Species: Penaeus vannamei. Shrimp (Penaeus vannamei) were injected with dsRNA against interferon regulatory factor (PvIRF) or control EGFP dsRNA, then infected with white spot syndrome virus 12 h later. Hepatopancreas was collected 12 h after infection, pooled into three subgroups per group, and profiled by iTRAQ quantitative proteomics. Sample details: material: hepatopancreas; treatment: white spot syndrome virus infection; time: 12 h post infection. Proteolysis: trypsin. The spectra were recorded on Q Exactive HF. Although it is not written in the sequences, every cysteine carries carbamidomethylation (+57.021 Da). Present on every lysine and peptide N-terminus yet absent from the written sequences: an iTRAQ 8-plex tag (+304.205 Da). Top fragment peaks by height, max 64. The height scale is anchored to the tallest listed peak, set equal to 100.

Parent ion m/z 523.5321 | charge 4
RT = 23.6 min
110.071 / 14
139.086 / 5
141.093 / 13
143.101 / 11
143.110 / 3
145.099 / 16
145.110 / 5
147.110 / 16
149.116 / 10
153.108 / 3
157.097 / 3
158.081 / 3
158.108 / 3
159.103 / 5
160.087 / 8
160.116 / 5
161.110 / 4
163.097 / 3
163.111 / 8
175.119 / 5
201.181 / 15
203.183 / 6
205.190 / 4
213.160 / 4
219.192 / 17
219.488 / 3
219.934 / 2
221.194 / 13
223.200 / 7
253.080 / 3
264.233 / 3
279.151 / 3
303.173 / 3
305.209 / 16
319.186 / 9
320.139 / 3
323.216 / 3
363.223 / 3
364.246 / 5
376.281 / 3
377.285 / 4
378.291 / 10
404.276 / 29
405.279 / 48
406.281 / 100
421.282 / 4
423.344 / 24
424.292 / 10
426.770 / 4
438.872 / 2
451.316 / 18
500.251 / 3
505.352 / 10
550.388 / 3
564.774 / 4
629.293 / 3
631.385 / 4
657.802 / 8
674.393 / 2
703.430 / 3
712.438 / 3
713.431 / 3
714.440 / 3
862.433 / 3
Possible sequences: {"HDAAYHEEGINVK": 0.90}
Modified residues: only the fixed ones
Formula: C78[13C]14H143N25[15N]2O28
Calculated mass: 2090.1006 Da
Mass error: -0.6 ppm
Explained intensity: 11%
Backbone bonds with an ion: 8 of 12
Residues whose order the peaks leave open: H1-D2, A3-Y5, I10-N11
Peak assignments: 451.32 [y1], 110.07 [immonium H], 657.80 [b9++], 564.77 [b7++], 500.25 [b6++], 629.29 [b8++], 279.15 [b2++], 862.43 [b5], 550.39 [y2], 438.87 [b9+++]